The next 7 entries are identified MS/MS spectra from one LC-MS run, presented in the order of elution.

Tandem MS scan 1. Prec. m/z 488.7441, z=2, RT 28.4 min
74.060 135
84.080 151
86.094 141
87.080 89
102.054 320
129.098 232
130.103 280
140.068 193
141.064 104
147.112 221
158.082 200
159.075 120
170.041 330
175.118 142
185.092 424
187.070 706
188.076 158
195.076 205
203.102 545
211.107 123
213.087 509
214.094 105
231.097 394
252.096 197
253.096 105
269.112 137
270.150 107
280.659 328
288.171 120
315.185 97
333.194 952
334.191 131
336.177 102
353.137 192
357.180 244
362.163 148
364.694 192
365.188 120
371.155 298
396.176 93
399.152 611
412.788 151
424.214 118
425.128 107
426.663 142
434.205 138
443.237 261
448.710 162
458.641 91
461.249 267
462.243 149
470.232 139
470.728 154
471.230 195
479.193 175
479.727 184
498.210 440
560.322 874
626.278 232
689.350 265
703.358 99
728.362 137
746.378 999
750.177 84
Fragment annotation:
| m/z | ion |
|---|---|
| 147.11 | y1 +K |
| 333.19 | y2 +W |
| 461.25 | y3 +Q |
| 560.32 | y4 +V |
| 280.66 | y4^2 |
| 689.35 | y5 +E |
| 746.38 | y6 +G |
| 424.21 | y7^2 +T |
| 231.10 | b2 +ET |
| 443.24 | y3-18 |
| 336.18 | y5-18^2 |
| 728.36 | y6-18 |
| 364.69 | y6-18^2 |
| 365.19 | y6-17^2 |
| 213.09 | b2-18 |
| 399.15 | b4-18 |
| 498.21 | b5-18 |
| 626.28 | b6-18 |
| 102.05 | a1 |
| 203.10 | a2 |
| 479.73 | parent-18^2 |
| 141.06 | TG-18 internal |
| 159.08 | TG internal |
| 187.07 | GE internal |
| 74.06 | T immonium |
| 84.08 | K-17 immonium |
| 188.08 | GE internal isotope |
Candidate: ETGEVQWK
Conf.: confident, 99%
Could also be: none in contention
Residues whose order the peaks leave open: none

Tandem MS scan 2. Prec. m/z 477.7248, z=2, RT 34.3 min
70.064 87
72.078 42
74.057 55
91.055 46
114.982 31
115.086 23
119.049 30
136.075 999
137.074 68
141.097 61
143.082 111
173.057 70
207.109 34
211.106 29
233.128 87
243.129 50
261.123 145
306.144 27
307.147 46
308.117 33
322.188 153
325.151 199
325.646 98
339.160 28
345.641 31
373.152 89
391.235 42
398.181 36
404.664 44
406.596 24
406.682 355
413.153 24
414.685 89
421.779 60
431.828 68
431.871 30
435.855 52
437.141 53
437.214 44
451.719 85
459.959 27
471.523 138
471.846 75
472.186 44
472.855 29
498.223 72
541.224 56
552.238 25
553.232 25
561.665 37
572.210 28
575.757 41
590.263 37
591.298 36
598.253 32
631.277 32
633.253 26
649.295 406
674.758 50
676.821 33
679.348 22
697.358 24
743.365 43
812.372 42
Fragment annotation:
| m/z | ion |
|---|---|
| 322.19 | y2 +FR |
| 437.21 | y3 +D |
| 552.24 | y4 +D |
| 649.30 | y5 +P |
| 325.15 | y5^2 |
| 406.68 | y6^2 +Y |
| 143.08 | b2 +AA |
| 306.14 | b3 +Y |
| 633.25 | b6 +PDD |
| 631.28 | y5-18 |
| 115.09 | a2 |
| 233.13 | YP-28 internal |
| 261.12 | YP internal |
| 70.06 | P immonium |
| 136.08 | Y immonium |
Candidate: AAYPDDFR
Conf.: fairly confident, 90%
Could also be: none in contention
Residues whose order the peaks leave open: F7-R8

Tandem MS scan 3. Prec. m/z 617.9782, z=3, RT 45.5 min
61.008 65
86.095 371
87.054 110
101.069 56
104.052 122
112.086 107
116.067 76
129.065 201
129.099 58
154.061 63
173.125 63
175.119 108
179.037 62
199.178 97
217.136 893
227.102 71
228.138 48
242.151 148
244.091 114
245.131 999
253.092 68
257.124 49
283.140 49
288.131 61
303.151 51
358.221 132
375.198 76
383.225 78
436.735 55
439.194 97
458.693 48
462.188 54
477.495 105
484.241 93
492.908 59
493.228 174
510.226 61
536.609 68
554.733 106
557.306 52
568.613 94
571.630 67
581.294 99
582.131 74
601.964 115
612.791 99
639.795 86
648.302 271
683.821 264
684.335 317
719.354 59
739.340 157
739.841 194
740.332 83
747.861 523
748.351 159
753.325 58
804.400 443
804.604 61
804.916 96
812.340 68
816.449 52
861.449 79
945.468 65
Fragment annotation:
| m/z | ion |
|---|---|
| 175.12 | y1 +R |
| 375.20 | y3 +AE |
| 612.79 | y11^2 |
| 648.30 | y12^2 +A |
| 683.82 | y13^2 +A |
| 747.86 | y14^2 +Q |
| 804.40 | y15^2 +I |
| 245.13 | b2 +ML |
| 358.22 | b3 +I |
| 557.31 | b5 +QA |
| 639.80 | y12-17^2 |
| 739.34 | y14-17^2 |
| 217.14 | a2 |
| 242.15 | IQ internal |
| 244.09 | QD internal |
| 257.12 | AAN internal |
| 86.10 | L/I immonium |
| 87.05 | N immonium |
| 104.05 | M immonium |
| 112.09 | R-17 immonium |
| 739.84 | y14-17^2 isotope |
Candidate: MLIQAANAANHVQDAER
Conf.: fairly confident, 90%
Could also be: none in contention
Residues whose order the peaks leave open: M1-L2, N7-D14, A15-E16

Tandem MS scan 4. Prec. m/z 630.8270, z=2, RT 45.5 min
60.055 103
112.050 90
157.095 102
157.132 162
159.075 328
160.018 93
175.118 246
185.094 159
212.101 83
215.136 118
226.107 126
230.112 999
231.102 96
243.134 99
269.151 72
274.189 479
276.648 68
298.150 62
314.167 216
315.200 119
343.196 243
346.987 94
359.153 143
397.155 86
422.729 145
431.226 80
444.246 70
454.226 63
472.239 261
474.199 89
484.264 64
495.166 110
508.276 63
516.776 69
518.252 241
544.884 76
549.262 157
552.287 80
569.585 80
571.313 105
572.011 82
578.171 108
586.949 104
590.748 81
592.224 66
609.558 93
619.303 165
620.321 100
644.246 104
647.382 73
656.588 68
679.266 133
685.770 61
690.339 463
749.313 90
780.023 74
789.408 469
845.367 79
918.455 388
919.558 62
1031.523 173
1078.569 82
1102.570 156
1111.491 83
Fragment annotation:
| m/z | ion |
|---|---|
| 175.12 | y1 +R |
| 274.19 | y2 +V |
| 518.25 | y4 +ED |
| 619.30 | y5 +T |
| 690.34 | y6 +A |
| 789.41 | y7 +V |
| 918.46 | y8 +E |
| 1031.52 | y9 +L |
| 1102.57 | y10 +A |
| 159.08 | b2 +SA |
| 230.11 | b3 +A |
| 343.20 | b4 +L |
| 472.24 | b5 +E |
| 571.31 | b6 +V |
| 212.10 | b3-18 |
| 454.23 | b5-18 |
| 315.20 | a4 |
| 444.25 | a5 |
| 243.13 | LE internal |
| 314.17 | ALE internal |
Candidate: SAALEVATEDVR
Conf.: confident, 99%
Could also be: none in contention
Residues whose order the peaks leave open: S1-A2, E9-D10

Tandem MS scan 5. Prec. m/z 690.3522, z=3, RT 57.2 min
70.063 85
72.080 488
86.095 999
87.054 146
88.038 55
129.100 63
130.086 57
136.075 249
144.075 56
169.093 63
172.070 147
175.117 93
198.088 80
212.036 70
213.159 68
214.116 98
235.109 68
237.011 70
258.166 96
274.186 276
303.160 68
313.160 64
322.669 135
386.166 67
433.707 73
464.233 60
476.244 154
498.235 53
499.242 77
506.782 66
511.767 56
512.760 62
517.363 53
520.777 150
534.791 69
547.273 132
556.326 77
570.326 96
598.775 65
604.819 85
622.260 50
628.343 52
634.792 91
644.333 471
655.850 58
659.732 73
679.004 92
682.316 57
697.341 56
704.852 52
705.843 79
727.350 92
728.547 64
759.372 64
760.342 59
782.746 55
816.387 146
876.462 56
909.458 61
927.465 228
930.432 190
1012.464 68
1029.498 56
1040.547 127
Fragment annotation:
| m/z | ion |
|---|---|
| 175.12 | y1 +R |
| 274.19 | y2 +V |
| 476.24 | y4 +SD |
| 547.27 | y5 +A |
| 644.33 | y6 +P |
| 322.67 | y6^2 |
| 759.37 | y7 +D |
| 816.39 | y8 +G |
| 930.43 | y9 +N |
| 1029.50 | y10 +V |
| 628.34 | y12^2 +IL |
| 235.11 | b2 +YA |
| 727.35 | b6 |
| 927.47 | b8 +SI |
| 464.23 | b8^2 |
| 1040.55 | b9 +L |
| 520.78 | b9^2 |
| 655.85 | b12^2 +VNG |
| 1012.46 | y10-17 |
| 909.46 | b8-18 |
| 511.77 | b9-18^2 |
| 704.85 | b13-17^2 |
| 144.08 | NG-28 internal |
| 172.07 | NG internal |
| 213.16 | LV internal |
| 214.12 | VN internal |
| 386.17 | VNGD internal |
| 70.06 | P immonium |
| 72.08 | V immonium |
| 86.10 | L/I immonium |
| 87.05 | N immonium |
| 88.04 | D immonium |
| 136.08 | Y immonium |
Candidate: YALNHQSILVNGDPASDVR
Conf.: confident, 99%
Could also be: none in contention
Residues whose order the peaks leave open: Y1-A2, L3-Q6, S16-D17

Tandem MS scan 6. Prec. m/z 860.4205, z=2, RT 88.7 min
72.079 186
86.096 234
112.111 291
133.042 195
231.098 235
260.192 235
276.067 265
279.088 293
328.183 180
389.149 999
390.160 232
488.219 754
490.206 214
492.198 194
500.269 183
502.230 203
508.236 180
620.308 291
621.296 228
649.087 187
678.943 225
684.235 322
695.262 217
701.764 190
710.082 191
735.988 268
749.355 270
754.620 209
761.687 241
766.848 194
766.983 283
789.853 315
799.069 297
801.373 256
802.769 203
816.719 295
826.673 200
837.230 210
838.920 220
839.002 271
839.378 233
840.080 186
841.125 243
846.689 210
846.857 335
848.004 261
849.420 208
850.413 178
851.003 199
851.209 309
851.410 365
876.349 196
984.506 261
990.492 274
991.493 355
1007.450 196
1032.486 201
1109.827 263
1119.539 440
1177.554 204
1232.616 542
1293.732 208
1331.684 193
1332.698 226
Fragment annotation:
| m/z | ion |
|---|---|
| 260.19 | y2 +IK |
| 620.31 | y5 +NMD |
| 749.36 | y6 +E |
| 990.49 | y9 +AAV |
| 1119.54 | y10 +E |
| 1232.62 | y11 +I |
| 1331.68 | y12 +V |
| 276.07 | b2 +C(+57.02)D |
| 389.15 | b3 +L |
| 488.22 | b4 +V |
| 801.37 | b7 +IEA |
| 133.04 | a1 |
| 851.41 | parent-18^2 |
| 72.08 | V immonium |
| 86.10 | L/I immonium |
| 1332.70 | y12 isotope |
Candidate: C(+57.02)DLVIEAAVENMDIK
Conf.: confident, 99%
Could also be: none in contention
Residues whose order the peaks leave open: C1-D2, A8-V9, N11-D13, I14-K15

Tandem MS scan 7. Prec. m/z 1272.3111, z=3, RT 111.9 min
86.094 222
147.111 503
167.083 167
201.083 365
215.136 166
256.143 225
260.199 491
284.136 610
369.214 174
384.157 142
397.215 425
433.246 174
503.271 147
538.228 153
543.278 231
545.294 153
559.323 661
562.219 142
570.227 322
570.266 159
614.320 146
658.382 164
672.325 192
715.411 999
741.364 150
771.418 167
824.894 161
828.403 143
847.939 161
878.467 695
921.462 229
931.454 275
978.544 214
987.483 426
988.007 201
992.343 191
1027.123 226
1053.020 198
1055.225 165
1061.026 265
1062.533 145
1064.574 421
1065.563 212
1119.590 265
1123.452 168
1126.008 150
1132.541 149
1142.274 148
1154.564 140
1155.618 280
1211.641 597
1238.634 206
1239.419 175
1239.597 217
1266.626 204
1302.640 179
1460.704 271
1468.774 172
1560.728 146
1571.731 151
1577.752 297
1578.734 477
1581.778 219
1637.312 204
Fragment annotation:
| m/z | ion |
|---|---|
| 147.11 | y1 +K |
| 260.20 | y2 +I |
| 559.32 | y5 +NNA |
| 658.38 | y6 +V |
| 715.41 | y7 +G |
| 878.47 | y8 +Y |
| 1064.57 | y10 +SV |
| 1211.64 | y11 +F |
| 1581.78 | y14 +NQQ |
| 847.94 | y15^2 +L |
| 1119.59 | y19^2 |
| 201.08 | b2 +EA |
| 543.28 | b5 +TLQ |
| 672.33 | b6 +E |
| 1577.75 | b15 |
| 987.48 | b18^2 +PWI |
| 1061.03 | b19^2 +F |
| 1238.63 | b22^2 +LNQ |
| 1302.64 | b23^2 +Q |
| 1062.53 | y18-17^2 |
| 397.22 | b4-18 |
| 1560.73 | b15-17 |
| 1460.70 | b26-17^2 |
| 1266.63 | parent-17^3 |
| 771.42 | PWIFLN internal |
| 86.09 | L/I immonium |
Candidate: EATLQEANALAHEQAPWIFLNQQFSVYGVNNAIK
Conf.: fairly confident, 90%
Could also be: none in contention
Residues whose order the peaks leave open: E1-A2, T3-Q5, A7-A15, P16-I18, N21-Q22, S25-V26, N30-A32

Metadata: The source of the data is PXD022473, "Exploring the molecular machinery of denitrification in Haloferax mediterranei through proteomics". Organism: Haloferax mediterranei ATCC 33500. The proteins were cleaved with trypsin. Frag. method: CID.